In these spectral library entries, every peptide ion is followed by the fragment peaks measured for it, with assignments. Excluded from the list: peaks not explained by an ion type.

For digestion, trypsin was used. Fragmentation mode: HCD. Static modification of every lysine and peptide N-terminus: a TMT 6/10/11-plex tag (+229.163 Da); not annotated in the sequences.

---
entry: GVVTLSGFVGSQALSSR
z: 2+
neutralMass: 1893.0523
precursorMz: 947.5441
ms2:
- mz: 101.072
  intensity: 9
  ion: "Imm-Q"
- mz: 112.088
  intensity: 8
  ion: "Imm-R-NH3"
- mz: 120.082
  intensity: 30
  ion: "Imm-F"
- mz: 158.093
  intensity: 9
  ion: "y1-NH3"
- mz: 175.121
  intensity: 38
  ion: "y1"
- mz: 201.125
  intensity: 4
  ion: "internal-VT"
- mz: 216.100
  intensity: 5
  ion: "internal-SQ"
- mz: 230.172
  intensity: 78
  ion: "cleaved tag"
- mz: 245.126
  intensity: 10
  ion: "y2-NH3"
- mz: 259.198
  intensity: 18
  ion: "a1"
- mz: 262.152
  intensity: 11
  ion: "y2"
- mz: 273.122
  intensity: 6
  ion: "internal-GSQ"
- mz: 287.136
  intensity: 7
  ion: "internal-SQA"
- mz: 287.193
  intensity: 75
  ion: "b1"
- mz: 292.131
  intensity: 8
  ion: "internal-SGF"
- mz: 332.158
  intensity: 8
  ion: "y3-NH3"
- mz: 344.160
  intensity: 11
  ion: "internal-GSQA"
- mz: 349.186
  intensity: 8
  ion: "y3"
- mz: 358.268
  intensity: 80
  ion: "a2"
- mz: 386.264
  intensity: 100
  ion: "b2"
- mz: 457.339
  intensity: 22
  ion: "a3"
- mz: 462.272
  intensity: 8
  ion: "y4"
- mz: 485.333
  intensity: 62
  ion: "b3"
- mz: 533.309
  intensity: 10
  ion: "y5"
- mz: 558.387
  intensity: 9
  ion: "a4"
- mz: 568.371
  intensity: 13
  ion: "b4-H2O"
- mz: 586.382
  intensity: 56
  ion: "b4"
- mz: 661.373
  intensity: 7
  ion: "y6"
- mz: 671.473
  intensity: 9
  ion: "a5"
- mz: 681.455
  intensity: 8
  ion: "b5-H2O"
- mz: 699.468
  intensity: 28
  ion: "b5"
- mz: 748.395
  intensity: 5
  ion: "y7"
- mz: 786.500
  intensity: 17
  ion: "b6"
- mz: 825.512
  intensity: 6
  ion: "b7-H2O"
- mz: 843.523
  intensity: 31
  ion: "b7"
- mz: 904.495
  intensity: 9
  ion: "y9"
- mz: 938.539
  intensity: 13
  ion: "prec-H2O²⁺"
- mz: 962.599
  intensity: 10
  ion: "a8"
- mz: 990.593
  intensity: 26
  ion: "b8"
- mz: 1051.567
  intensity: 5
  ion: "y10"
- mz: 1089.659
  intensity: 14
  ion: "b9"
- mz: 1108.584
  intensity: 20
  ion: "y11"
- mz: 1146.684
  intensity: 7
  ion: "b10"
- mz: 1195.620
  intensity: 37
  ion: "y12"
- mz: 1233.718
  intensity: 5
  ion: "b11"
- mz: 1308.706
  intensity: 19
  ion: "y13"
- mz: 1409.752
  intensity: 19
  ion: "y14"
- mz: 1508.823
  intensity: 11
  ion: "y15"
Posterior probability: 99%

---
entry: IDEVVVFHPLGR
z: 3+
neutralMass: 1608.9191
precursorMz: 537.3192
ms2:
- mz: 102.056
  intensity: 2
  ion: "Imm-E"
- mz: 110.072
  intensity: 74
  ion: "Imm-H"
- mz: 112.087
  intensity: 2
  ion: "Imm-R-NH3"
- mz: 120.082
  intensity: 38
  ion: "Imm-F"
- mz: 158.093
  intensity: 4
  ion: "y1-NH3"
- mz: 175.120
  intensity: 9
  ion: "y1"
- mz: 183.151
  intensity: 7
  ion: "internal-PL-CO"
- mz: 211.146
  intensity: 5
  ion: "internal-PL"
- mz: 215.116
  intensity: 3
  ion: "y2-NH3"
- mz: 221.644
  intensity: 4
  ion: "y4²⁺"
- mz: 230.172
  intensity: 9
  ion: "cleaved tag"
- mz: 232.142
  intensity: 3
  ion: "y2"
- mz: 235.120
  intensity: 2
  ion: "internal-HP"
- mz: 257.141
  intensity: 5
  ion: "internal-FH-CO"
- mz: 268.167
  intensity: 2
  ion: "internal-PLG"
- mz: 285.136
  intensity: 9
  ion: "internal-FH"
- mz: 290.173
  intensity: 18
  ion: "y5²⁺"
- mz: 315.262
  intensity: 2
  ion: "a1"
- mz: 328.202
  intensity: 3
  ion: "y3-NH3"
- mz: 343.257
  intensity: 5
  ion: "b1"
- mz: 345.226
  intensity: 4
  ion: "y3"
- mz: 363.709
  intensity: 9
  ion: "y6²⁺"
- mz: 384.205
  intensity: 4
  ion: "internal-VFH"
- mz: 413.244
  intensity: 8
  ion: "y7²⁺"
- mz: 424.272
  intensity: 5
  ion: "y4-H2O"
- mz: 425.254
  intensity: 9
  ion: "y4-NH3"
- mz: 442.281
  intensity: 100
  ion: "y4"
- mz: 458.286
  intensity: 16
  ion: "b2"
- mz: 559.335
  intensity: 7
  ion: "a3"
- mz: 579.341
  intensity: 28
  ion: "y5"
- mz: 584.836
  intensity: 10
  ion: "b8²⁺"
- mz: 587.329
  intensity: 49
  ion: "b3"
- mz: 658.405
  intensity: 9
  ion: "a4"
- mz: 686.399
  intensity: 63
  ion: "b4"
- mz: 726.411
  intensity: 30
  ion: "y6"
- mz: 757.469
  intensity: 5
  ion: "a5"
- mz: 785.468
  intensity: 51
  ion: "b5"
- mz: 825.480
  intensity: 16
  ion: "y7"
- mz: 856.542
  intensity: 2
  ion: "a6"
- mz: 884.538
  intensity: 28
  ion: "b6"
- mz: 924.553
  intensity: 5
  ion: "y8"
- mz: 1031.607
  intensity: 17
  ion: "b7"
Posterior probability: 99%

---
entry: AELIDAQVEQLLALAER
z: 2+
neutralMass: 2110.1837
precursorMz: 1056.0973
ms2:
- mz: 101.071
  intensity: 8
  ion: "Imm-Q"
- mz: 112.087
  intensity: 5
  ion: "Imm-R-NH3"
- mz: 158.092
  intensity: 7
  ion: "y1-NH3"
- mz: 175.119
  intensity: 43
  ion: "y1"
- mz: 185.129
  intensity: 5
  ion: "internal-LA"
- mz: 200.102
  intensity: 6
  ion: "internal-AQ"
- mz: 201.086
  intensity: 6
  ion: "internal-AE"
- mz: 229.117
  intensity: 6
  ion: "internal-ID"
- mz: 230.170
  intensity: 63
  ion: "cleaved tag"
- mz: 258.108
  intensity: 6
  ion: "internal-EQ"
- mz: 273.211
  intensity: 27
  ion: "a1"
- mz: 287.132
  intensity: 4
  ion: "y2-NH3"
- mz: 298.211
  intensity: 4
  ion: "internal-LLA"
- mz: 301.206
  intensity: 38
  ion: "b1"
- mz: 304.161
  intensity: 4
  ion: "y2"
- mz: 315.129
  intensity: 9
  ion: "internal-DAQ"
- mz: 353.181
  intensity: 5
  ion: "internal-EQL-H2O"
- mz: 357.176
  intensity: 11
  ion: "internal-QVE"
- mz: 358.172
  intensity: 8
  ion: "y3-NH3"
- mz: 371.192
  intensity: 4
  ion: "internal-EQL"
- mz: 375.198
  intensity: 9
  ion: "y3"
- mz: 402.254
  intensity: 30
  ion: "a2"
- mz: 414.197
  intensity: 4
  ion: "internal-DAQV"
- mz: 428.215
  intensity: 5
  ion: "internal-IDAQ"
- mz: 430.249
  intensity: 100
  ion: "b2"
- mz: 471.255
  intensity: 4
  ion: "y4-NH3"
- mz: 488.281
  intensity: 8
  ion: "y4"
- mz: 515.338
  intensity: 19
  ion: "a3"
- mz: 543.333
  intensity: 60
  ion: "b3"
- mz: 559.318
  intensity: 12
  ion: "y5"
- mz: 628.425
  intensity: 5
  ion: "a4"
- mz: 656.416
  intensity: 29
  ion: "b4"
- mz: 672.400
  intensity: 8
  ion: "y6"
- mz: 771.444
  intensity: 71
  ion: "b5"
- mz: 785.484
  intensity: 6
  ion: "y7"
- mz: 842.482
  intensity: 19
  ion: "b6"
- mz: 913.545
  intensity: 16
  ion: "y8"
- mz: 942.541
  intensity: 7
  ion: "a7"
- mz: 970.540
  intensity: 34
  ion: "b7"
- mz: 1042.590
  intensity: 12
  ion: "y9"
- mz: 1047.083
  intensity: 4
  ion: "prec-H2O²⁺"
- mz: 1069.609
  intensity: 10
  ion: "b8"
- mz: 1141.654
  intensity: 11
  ion: "y10"
- mz: 1198.648
  intensity: 14
  ion: "b9"
- mz: 1269.713
  intensity: 9
  ion: "y11"
- mz: 1326.720
  intensity: 5
  ion: "b10"
- mz: 1340.750
  intensity: 41
  ion: "y12"
- mz: 1455.783
  intensity: 14
  ion: "y13"
- mz: 1568.868
  intensity: 8
  ion: "y14"
- mz: 1681.947
  intensity: 4
  ion: "y15"
- mz: 1682.953
  intensity: 5
  ion: "y15 13C"
Posterior probability: 90%

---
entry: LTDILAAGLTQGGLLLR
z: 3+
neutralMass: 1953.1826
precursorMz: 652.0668
ms2:
- mz: 175.119
  intensity: 19
  ion: "y1"
- mz: 230.113
  intensity: 13
  ion: "internal-TQ"
- mz: 230.169
  intensity: 18
  ion: "cleaved tag"
- mz: 429.265
  intensity: 13
  ion: "y8²⁺"
- mz: 559.327
  intensity: 77
  ion: "b3"
- mz: 571.396
  intensity: 21
  ion: "y5"
- mz: 628.413
  intensity: 80
  ion: "y6"
- mz: 646.066
  intensity: 11
  ion: "prec-H2O³⁺"
- mz: 672.412
  intensity: 100
  ion: "b4"
- mz: 739.451
  intensity: 16
  ion: "y7-NH3"
- mz: 756.471
  intensity: 43
  ion: "y7"
- mz: 785.496
  intensity: 68
  ion: "b5"
- mz: 856.526
  intensity: 37
  ion: "b6"
- mz: 857.520
  intensity: 79
  ion: "y8"
- mz: 927.565
  intensity: 14
  ion: "b7"
- mz: 984.592
  intensity: 48
  ion: "b8"
- mz: 1027.625
  intensity: 34
  ion: "y10"
- mz: 1098.671
  intensity: 17
  ion: "y11"
Posterior probability: 90%

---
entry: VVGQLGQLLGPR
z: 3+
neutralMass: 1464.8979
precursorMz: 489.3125
ms2:
- mz: 101.072
  intensity: 18
  ion: "Imm-Q"
- mz: 155.082
  intensity: 3
  ion: "internal-GP"
- mz: 158.094
  intensity: 5
  ion: "y1-NH3"
- mz: 171.114
  intensity: 3
  ion: "internal-LG"
- mz: 175.121
  intensity: 11
  ion: "y1"
- mz: 186.089
  intensity: 20
  ion: "internal-GQ"
- mz: 230.172
  intensity: 25
  ion: "cleaved tag"
- mz: 255.147
  intensity: 12
  ion: "y2-NH3"
- mz: 272.174
  intensity: 7
  ion: "y2"
- mz: 299.173
  intensity: 14
  ion: "internal-GQL"
- mz: 301.245
  intensity: 11
  ion: "a1"
- mz: 312.169
  intensity: 21
  ion: "y3-NH3"
- mz: 329.196
  intensity: 55
  ion: "y3"
- mz: 329.241
  intensity: 33
  ion: "b1"
- mz: 400.314
  intensity: 4
  ion: "a2"
- mz: 425.256
  intensity: 5
  ion: "y4-NH3"
- mz: 428.311
  intensity: 29
  ion: "b2"
- mz: 442.281
  intensity: 59
  ion: "y4"
- mz: 485.333
  intensity: 39
  ion: "b3"
- mz: 555.365
  intensity: 34
  ion: "y5"
- mz: 585.398
  intensity: 23
  ion: "a4"
- mz: 613.392
  intensity: 100
  ion: "b4"
- mz: 666.396
  intensity: 5
  ion: "y6-NH3"
- mz: 683.425
  intensity: 20
  ion: "y6"
- mz: 698.482
  intensity: 3
  ion: "a5"
- mz: 709.453
  intensity: 2
  ion: "b5-NH3"
- mz: 726.478
  intensity: 12
  ion: "b5"
- mz: 740.446
  intensity: 41
  ion: "y7"
- mz: 783.501
  intensity: 12
  ion: "b6"
- mz: 911.556
  intensity: 12
  ion: "b7"
Posterior probability: 99%